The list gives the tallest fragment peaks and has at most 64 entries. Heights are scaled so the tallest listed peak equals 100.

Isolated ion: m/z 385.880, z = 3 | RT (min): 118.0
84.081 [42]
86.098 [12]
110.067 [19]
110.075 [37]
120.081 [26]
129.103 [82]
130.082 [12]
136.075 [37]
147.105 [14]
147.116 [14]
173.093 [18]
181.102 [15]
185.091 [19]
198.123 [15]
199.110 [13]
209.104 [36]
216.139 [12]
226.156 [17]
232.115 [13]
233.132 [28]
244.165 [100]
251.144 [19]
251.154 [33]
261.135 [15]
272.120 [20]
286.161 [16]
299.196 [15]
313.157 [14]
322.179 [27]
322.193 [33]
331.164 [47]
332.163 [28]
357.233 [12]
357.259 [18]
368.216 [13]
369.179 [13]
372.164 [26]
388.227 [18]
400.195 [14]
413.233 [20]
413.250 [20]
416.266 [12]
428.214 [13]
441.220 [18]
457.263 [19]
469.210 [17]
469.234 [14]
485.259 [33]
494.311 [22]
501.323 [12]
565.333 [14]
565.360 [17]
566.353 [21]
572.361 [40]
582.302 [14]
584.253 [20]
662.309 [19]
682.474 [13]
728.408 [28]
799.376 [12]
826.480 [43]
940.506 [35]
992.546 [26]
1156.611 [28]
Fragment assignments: 84.08: immonium K-NH3, 86.10: immonium L/I, 129.10: y1-H2O, 130.08: y1-NH3, 136.08: immonium Y, 147.12: y1, 198.12: b2-H2O, 199.11: b2-NH3, 216.14: b2, 226.16: y2-H2O, 244.17: y2, 313.16: b3-H2O, 322.19: int AHL, 331.16: b3, 332.16: int PYA, 357.26: y3, 372.16: int YAH, 400.20: b7²⁺, 413.23: y7²⁺, 428.21: b4, 485.26: int YAHL, 494.31: y4, 565.33: y5, 582.30: int PYAHL, 662.31: b6, 728.41: y6, 799.38: b7, 940.51: y8
Peptide: SKDPYAHLPK 99%
Modifications: none | Chemical formula: C53H82N14O15 | Calculated monoisotopic mass: 1154.6084 Da | Share of listed intensity explained: 50% | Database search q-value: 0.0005 | Residues whose order the peaks leave open: S1-K2

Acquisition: Species: Xenopus laevis. The proteins underwent trypsin digestion.